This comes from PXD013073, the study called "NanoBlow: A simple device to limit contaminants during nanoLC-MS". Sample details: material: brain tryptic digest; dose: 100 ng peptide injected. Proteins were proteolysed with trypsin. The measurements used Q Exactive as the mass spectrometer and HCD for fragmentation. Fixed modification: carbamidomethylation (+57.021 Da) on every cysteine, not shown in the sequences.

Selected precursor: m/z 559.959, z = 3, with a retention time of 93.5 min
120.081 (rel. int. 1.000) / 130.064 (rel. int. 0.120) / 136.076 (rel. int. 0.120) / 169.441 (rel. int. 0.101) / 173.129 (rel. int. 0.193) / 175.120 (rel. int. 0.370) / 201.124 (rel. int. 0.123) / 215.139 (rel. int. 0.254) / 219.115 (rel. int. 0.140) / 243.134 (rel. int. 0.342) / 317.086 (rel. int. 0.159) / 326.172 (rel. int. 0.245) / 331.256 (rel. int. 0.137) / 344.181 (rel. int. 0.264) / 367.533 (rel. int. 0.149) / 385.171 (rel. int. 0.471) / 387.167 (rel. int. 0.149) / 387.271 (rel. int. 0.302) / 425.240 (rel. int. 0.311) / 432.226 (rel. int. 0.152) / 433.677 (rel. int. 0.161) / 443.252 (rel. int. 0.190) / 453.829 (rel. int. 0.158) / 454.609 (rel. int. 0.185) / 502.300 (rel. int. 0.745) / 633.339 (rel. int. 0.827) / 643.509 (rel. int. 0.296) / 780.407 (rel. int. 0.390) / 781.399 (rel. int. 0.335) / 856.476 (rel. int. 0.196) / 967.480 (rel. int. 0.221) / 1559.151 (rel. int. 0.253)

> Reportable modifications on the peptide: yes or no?
No, none.

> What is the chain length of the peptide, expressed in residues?
Its length is 15 residues.

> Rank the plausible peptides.
1) IETVPTADAFMDLVR [0.99]

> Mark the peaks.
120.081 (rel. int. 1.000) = Imm-F / 130.064 (rel. int. 0.120) = ? / 136.076 (rel. int. 0.120) = ? / 169.441 (rel. int. 0.101) = ? / 173.129 (rel. int. 0.193) = internal TV-CO / 175.120 (rel. int. 0.370) = y1 / 201.124 (rel. int. 0.123) = internal TV / 215.139 (rel. int. 0.254) = a2 / 219.115 (rel. int. 0.140) = internal AF / 243.134 (rel. int. 0.342) = b2 / 317.086 (rel. int. 0.159) = ? / 326.172 (rel. int. 0.245) = b3-H2O / 331.256 (rel. int. 0.137) = ? / 344.181 (rel. int. 0.264) = b3 / 367.533 (rel. int. 0.149) = ? / 385.171 (rel. int. 0.471) = internal PTAD / 387.167 (rel. int. 0.149) = ? / 387.271 (rel. int. 0.302) = y3 / 425.240 (rel. int. 0.311) = b4-H2O / 432.226 (rel. int. 0.152) = ? / 433.677 (rel. int. 0.161) = ? / 443.252 (rel. int. 0.190) = b4 / 453.829 (rel. int. 0.158) = ? / 454.609 (rel. int. 0.185) = ? / 502.300 (rel. int. 0.745) = y4 / 633.339 (rel. int. 0.827) = y5 / 643.509 (rel. int. 0.296) = ? / 780.407 (rel. int. 0.390) = y6 / 781.399 (rel. int. 0.335) = ? / 856.476 (rel. int. 0.196) = ? / 967.480 (rel. int. 0.221) = ? / 1559.151 (rel. int. 0.253) = ?

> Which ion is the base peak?
m/z: 120.081 | Ion: Imm-F | Description: the immonium ion of phenylalanine

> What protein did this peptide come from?
Excitatory amino acid transporter 4 (Slc1a6, O35544), residues 166 to 180.